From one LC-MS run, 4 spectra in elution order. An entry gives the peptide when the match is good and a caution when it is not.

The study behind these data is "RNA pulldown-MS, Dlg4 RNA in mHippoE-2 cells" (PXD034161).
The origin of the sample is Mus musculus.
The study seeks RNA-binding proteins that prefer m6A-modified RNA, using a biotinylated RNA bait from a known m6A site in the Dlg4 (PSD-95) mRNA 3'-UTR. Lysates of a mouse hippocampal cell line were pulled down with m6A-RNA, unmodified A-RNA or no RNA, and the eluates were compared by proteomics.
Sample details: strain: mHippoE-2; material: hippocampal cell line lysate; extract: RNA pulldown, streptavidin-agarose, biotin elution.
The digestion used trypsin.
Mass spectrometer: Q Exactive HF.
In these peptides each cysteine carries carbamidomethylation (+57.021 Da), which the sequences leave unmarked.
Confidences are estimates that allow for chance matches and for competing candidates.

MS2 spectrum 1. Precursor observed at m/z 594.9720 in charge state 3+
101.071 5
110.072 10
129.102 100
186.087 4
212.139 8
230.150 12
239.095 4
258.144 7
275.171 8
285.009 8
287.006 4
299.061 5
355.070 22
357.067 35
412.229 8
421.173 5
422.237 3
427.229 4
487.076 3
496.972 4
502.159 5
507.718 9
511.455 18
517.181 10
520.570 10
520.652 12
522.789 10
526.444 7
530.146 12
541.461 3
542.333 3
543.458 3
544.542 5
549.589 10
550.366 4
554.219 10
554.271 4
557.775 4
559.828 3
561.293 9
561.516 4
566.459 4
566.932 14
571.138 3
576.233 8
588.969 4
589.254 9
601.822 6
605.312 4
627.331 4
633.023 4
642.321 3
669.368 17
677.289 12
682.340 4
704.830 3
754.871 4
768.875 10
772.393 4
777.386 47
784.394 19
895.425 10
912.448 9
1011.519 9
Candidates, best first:
1. TKGQDNKVQN[Deamidated]GSLHQK, near certain
Elemental formula: C73H123N25O27; Calculated monoisotopic mass: 1781.9020 Da; Mass error: -4.4 ppm; Stretches of unproven order: G3-D5, N6-K7, G11-L13, Q15-K16
Assignments:
101.071,imm. Q
110.072,imm. H
129.102,y1-H2O
212.139,b2-H2O
230.150,b2
258.144,y2-NH3
275.171,y2
412.229,y3
427.229,b8-H2O 2+
557.775,b10 2+
561.293,y15 3+
588.969,p-H2O 3+
627.331,y11 2+
669.368,y6
754.871,b14 2+
768.875,y14-NH3 2+
772.393,b7
777.386,y14 2+
784.394,y7
895.425,y8-NH3
912.448,y8
1011.519,y9

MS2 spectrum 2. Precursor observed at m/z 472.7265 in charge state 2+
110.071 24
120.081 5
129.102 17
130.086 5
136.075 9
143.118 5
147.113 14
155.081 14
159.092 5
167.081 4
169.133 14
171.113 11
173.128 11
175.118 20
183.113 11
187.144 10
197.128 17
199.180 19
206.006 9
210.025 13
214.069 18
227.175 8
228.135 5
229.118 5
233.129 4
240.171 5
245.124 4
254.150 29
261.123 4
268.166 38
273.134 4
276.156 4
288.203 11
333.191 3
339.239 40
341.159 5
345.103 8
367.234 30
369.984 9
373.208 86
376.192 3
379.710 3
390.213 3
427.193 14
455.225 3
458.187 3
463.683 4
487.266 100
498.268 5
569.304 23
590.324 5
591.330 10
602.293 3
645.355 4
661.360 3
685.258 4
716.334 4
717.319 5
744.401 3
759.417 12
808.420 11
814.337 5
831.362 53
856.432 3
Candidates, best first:
1. LN[Deamidated]NDPGWK, likely
2. LNN[Deamidated]DPGWK, long shot
Positional isomers that this scan does not fully resolve.
Assignments (best match):
129.102,y1-H2O
130.086,y1-NH3
147.113,y1
159.092,imm. W
229.118,b2
333.191,y2
341.159,internal-PGW
345.103,internal-N[Deamidated]ND
390.213,y3
458.187,b4
487.266,y4
602.293,y5
716.334,y6
814.337,y7-NH3
831.362,y7

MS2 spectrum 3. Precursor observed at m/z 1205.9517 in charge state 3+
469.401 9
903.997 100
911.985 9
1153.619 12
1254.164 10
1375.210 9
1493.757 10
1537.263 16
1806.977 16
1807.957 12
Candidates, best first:
1. TVGTALSSSGM[Oxidation]TSIATN[Deamidated]NVPPVSSAAPKPTSWAAIAR, long shot
2. TVGTALSSSGM[Oxidation]TSIATNN[Deamidated]VPPVSSAAPKPTSWAAIAR, long shot
3. TVGTALSSSGM[Oxidation]TSIATNNVPPVSSAAPKPTSWAAIAR with an M+1 precursor, long shot
Assignments (best match):
903.997,y18 2+
1254.164,y25 2+
1493.757,y30 2+
1537.263,y31 2+
1806.977,y18

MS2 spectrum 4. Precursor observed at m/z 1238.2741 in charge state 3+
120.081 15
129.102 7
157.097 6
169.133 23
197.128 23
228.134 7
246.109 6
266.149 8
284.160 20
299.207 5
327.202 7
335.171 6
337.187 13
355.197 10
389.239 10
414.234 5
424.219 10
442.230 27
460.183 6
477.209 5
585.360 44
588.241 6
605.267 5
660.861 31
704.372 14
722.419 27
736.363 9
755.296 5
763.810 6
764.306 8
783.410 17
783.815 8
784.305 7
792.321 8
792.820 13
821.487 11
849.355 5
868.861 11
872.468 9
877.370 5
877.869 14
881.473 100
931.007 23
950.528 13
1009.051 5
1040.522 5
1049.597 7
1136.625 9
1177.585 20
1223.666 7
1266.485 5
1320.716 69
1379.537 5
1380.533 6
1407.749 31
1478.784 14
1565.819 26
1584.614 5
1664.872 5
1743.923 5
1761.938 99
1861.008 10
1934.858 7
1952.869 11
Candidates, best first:
1. GTGFNQNN[Deamidated]GTGSENFGLGVVPVSASPSSVEVHPVLEK, likely
2. GTGFNQN[Deamidated]NGTGSENFGLGVVPVSASPSSVEVHPVLEK, long shot
3. GTGFNQNNGTGSEN[Deamidated]FGLGVVPVSASPSSVEVHPVLEK, long shot
Positional isomers that this scan does not fully resolve.
Assignments (best match):
120.081,imm. F
129.102,y1-H2O
157.097,internal-GV
169.133,internal-VP-CO
197.128,internal-VP
228.134,internal-GLG
246.109,internal-TGS
266.149,internal-PVS-H2O
284.160,internal-PVS
327.202,internal-GLGV
355.197,internal-PVSA
389.239,y3
442.230,internal-PVSAS
460.183,b5-NH3
477.209,b5
585.360,y5
588.241,b6-NH3
605.267,b6
660.861,y12 2+
704.372,y13 2+
722.419,y6
783.410,y15 2+
821.487,y7
872.468,y17-H2O 2+
881.473,y17 2+
931.007,y18 2+
950.528,y8
1009.051,y20 2+
1049.597,y9
1136.625,y10
1223.666,y11
1320.716,y12
1379.537,b14
1380.533,b14 iso1
1407.749,y13
1478.784,y14
1565.819,y15
1664.872,y16
1743.923,y17-H2O
1761.938,y17
1861.008,y18
1934.858,b20-NH3